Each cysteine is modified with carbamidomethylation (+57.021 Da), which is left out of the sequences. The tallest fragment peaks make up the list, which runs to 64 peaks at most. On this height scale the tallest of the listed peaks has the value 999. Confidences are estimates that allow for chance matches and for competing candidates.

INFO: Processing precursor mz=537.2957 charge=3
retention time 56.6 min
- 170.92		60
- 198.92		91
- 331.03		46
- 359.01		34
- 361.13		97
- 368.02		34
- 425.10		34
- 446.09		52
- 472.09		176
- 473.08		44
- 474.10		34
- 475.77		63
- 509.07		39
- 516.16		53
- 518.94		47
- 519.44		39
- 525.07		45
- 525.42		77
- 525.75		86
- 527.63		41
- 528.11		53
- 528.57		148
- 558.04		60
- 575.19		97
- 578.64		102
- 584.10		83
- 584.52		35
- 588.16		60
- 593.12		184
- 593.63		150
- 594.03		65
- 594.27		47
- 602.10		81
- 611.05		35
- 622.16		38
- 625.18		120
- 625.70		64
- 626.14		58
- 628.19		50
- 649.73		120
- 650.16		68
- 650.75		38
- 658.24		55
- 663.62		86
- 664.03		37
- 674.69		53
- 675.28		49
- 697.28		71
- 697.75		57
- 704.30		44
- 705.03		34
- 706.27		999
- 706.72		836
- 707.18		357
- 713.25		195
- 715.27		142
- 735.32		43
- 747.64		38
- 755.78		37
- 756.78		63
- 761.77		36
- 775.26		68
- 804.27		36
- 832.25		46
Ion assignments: b2 = 198.92, y3 = 361.13, b4 = 425.10, y5 = 575.19, y11^2+ = 593.12, b12^2+ = 625.18, y12^2+ = 649.73, y13^2+ = 706.27, y7-H2O = 715.27
Call: VVLLPHMSSATIEGR
ID confidence: very high
Formula: C70H120N20O21S; Monoisotopic mass: 1608.8658 Da; Error: -0.3 ppm; Share of listed intensity explained: 30%; Cleavages seen: 5 of 14; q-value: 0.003; Precursor neutral mass: 1608.865 Da; Residues whose order the peaks leave open: P5-A10, T11-I12, E13-R15

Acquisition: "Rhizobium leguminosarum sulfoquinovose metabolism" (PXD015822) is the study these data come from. The analysed material came from Rhizobium cf. leguminosarum. Experimental condition: material: whole cell lysate; treatment: sulfoquinovose. Digested with trypsin. Data were collected with CID fragmentation on LTQ Orbitrap Elite. Fragment tolerance: 0.5 m/z.